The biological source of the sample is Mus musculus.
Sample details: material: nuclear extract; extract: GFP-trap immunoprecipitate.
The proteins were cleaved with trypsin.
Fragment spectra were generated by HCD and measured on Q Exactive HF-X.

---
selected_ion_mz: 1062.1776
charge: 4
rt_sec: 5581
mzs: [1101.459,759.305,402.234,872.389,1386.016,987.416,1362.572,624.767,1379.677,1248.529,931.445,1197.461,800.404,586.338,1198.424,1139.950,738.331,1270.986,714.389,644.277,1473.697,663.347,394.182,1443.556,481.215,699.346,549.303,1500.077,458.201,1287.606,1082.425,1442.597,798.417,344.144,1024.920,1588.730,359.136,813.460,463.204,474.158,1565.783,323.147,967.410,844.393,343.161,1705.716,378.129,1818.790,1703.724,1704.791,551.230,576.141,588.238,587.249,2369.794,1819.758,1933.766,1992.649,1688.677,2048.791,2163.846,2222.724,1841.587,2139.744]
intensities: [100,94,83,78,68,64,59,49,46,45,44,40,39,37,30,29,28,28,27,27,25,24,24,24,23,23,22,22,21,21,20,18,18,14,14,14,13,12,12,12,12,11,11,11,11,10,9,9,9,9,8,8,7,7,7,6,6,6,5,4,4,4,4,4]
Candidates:
  HGQASYDIDNFNIDDFDDDDDDDDWENIMHNFPASK - 99%
PTMs: none
Elemental formula: C181H245N47O71S
Bonds covered: 27 of 35
Species: Mus musculus
Peaks accounted for:
1101.459 b10
759.305 b7
402.234 y4
872.389 b8
1386.016 y23^2
987.416 b9
1362.572 b12
624.767 b11^2
1248.529 b11
931.445 y8
1197.461 y20^2
800.404 y7
1139.950 y19^2
738.331 b13^2
1270.986 y21^2
644.277 b6
1473.697 y12
663.347 y6
394.182 b4
481.215 b5
549.303 y5
1287.606 y11
1082.425 y18^2
344.144 internal DID
1024.920 y17^2
1588.730 y13
463.204 b5-H2O
323.147 b3
967.410 y16^2
844.393 a8
343.161 internal IDN
1705.716 b15
378.129 internal DDF
1818.790 y15
1703.724 y14
551.230 b10^2
1688.677 b15-NH3
2163.846 y18